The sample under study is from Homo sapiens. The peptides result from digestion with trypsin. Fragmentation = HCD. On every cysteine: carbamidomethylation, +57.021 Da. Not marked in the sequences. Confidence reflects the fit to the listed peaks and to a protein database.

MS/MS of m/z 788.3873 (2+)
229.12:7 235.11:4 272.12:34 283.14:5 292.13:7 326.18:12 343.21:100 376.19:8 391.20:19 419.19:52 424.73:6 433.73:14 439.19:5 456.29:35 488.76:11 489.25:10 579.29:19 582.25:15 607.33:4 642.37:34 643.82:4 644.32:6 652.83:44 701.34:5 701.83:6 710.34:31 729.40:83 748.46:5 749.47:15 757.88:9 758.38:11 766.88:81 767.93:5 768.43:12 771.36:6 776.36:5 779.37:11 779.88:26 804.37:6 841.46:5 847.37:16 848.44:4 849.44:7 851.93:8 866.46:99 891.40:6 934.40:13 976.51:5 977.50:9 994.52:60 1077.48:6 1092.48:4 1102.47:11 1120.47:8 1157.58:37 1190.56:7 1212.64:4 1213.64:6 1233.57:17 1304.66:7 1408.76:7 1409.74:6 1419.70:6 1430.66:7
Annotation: 343.21 [y3 +PAR], 456.29 [y4 +L], 642.37 [y5 +W], 729.40 [y6 +S], 866.46 [y7 +H], 433.73 [y7^2+], 994.52 [y8 +Q], 1157.58 [y9 +Y], 579.29 [y9^2+], 1304.66 [y10 +F], 652.83 [y10^2+], 710.34 [y11^2+ +D], 272.12 [b2 +[Carbamyl]-LD], 419.19 [b3 +F], 582.25 [b4 +Y], 847.37 [b6 +QH], 934.40 [b7 +S], 1120.47 [b8 +W], 1233.57 [b9 +L], 701.34 [b11^2+ +PA], 326.18 [y3-NH3], 424.73 [y7-H2O^2+], 976.51 [y8-H2O], 977.50 [y8-NH3], 488.76 [y8-H2O^2+], 489.25 [y8-NH3^2+], 643.82 [y10-H2O^2+], 644.32 [y10-NH3^2+], 701.83 [y11-NH3^2+], 1102.47 [b8-H2O], 391.20 [a3], 779.88 [precursor-NH3^2+], 292.13 [internal YQ], 439.19 [internal FYQ]
Potential peptides:
* [Carbamyl]-LDFYQHSWLPAR 0.99
Calculated monoisotopic mass: 1574.7630 Da
Error: -1.9 ppm
Intensity explained: 76%
Cleavages seen: 10 of 11
Protein match: MYG1 exonuclease (MYG1, Q9HB07)
Protein positions: 232-243
Organism: Homo sapiens
Neutral mass: 1574.760 Da
Stretches of unproven order: P10-A11